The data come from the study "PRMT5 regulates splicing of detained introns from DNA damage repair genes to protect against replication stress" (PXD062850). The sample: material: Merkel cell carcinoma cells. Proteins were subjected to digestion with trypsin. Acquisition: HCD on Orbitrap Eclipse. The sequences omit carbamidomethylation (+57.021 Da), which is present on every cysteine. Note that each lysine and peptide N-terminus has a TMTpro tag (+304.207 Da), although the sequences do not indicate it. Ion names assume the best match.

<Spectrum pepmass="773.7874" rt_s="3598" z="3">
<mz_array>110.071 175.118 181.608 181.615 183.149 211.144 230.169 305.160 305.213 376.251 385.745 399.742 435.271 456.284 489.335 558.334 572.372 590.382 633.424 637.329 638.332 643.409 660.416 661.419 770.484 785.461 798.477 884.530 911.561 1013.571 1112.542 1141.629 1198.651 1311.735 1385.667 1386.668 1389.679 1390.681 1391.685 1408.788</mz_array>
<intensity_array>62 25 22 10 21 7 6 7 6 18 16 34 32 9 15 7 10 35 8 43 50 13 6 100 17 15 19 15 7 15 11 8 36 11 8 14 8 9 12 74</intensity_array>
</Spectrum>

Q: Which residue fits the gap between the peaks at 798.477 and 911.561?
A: Observed difference: 113.084. Matching residue: leucine or isoleucine (L/I). Residue mass: 113.084.

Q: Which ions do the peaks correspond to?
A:
y1	175.118
y5	558.334
y7	785.461
y8	884.530
y9	1013.571
y10	1141.629
y11	1198.651
y12	1311.735
y13	1408.788
b1	376.251
b2	489.335
b3	590.382
b4	661.419
b5	798.477
b5^2+	399.742
b6	911.561
b6^2+	456.284
b3-18	572.372
b4-18	643.409
a4	633.424
a5	770.484
internal LP-28	183.149
internal LP	211.144
Imm-H	110.071
whole tag	305.213

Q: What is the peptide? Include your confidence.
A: ALTAHLPLGQEVNLAQLAR (confidence 99%)

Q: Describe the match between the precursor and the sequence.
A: Since the calculated m/z is 773.7871, the error works out to +0.4 ppm.

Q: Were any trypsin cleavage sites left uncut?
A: Missed cleavages: none.

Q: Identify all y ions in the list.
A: y1, y5, y7, y8, y9, y10, y11, y12 and y13.

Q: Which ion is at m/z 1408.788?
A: The signal at m/z 1408.788 corresponds to y13, namely the last 13 residues (PLGQEVNLAQLAR), charge 1+.